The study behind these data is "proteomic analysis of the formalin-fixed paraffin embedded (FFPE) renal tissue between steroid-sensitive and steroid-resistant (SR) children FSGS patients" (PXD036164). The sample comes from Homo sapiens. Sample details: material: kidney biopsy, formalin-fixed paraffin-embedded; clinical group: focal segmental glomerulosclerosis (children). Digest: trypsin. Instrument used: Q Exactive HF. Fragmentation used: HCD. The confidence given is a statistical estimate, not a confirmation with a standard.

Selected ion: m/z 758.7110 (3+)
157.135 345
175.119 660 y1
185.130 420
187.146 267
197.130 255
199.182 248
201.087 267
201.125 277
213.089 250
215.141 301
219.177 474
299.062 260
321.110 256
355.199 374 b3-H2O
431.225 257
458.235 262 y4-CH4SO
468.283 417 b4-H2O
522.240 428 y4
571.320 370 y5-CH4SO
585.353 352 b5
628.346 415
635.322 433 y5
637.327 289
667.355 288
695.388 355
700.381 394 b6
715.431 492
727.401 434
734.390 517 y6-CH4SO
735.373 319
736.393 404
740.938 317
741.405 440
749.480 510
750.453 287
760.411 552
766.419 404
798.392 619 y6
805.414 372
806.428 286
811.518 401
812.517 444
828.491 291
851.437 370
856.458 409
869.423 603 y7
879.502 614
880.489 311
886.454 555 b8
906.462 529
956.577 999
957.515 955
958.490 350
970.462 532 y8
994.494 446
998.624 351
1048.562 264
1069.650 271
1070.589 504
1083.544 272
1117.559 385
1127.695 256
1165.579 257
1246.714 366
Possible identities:
1. (+57.02)-LTTLVDADAEAFTAYLEAM(+15.99)R [very low]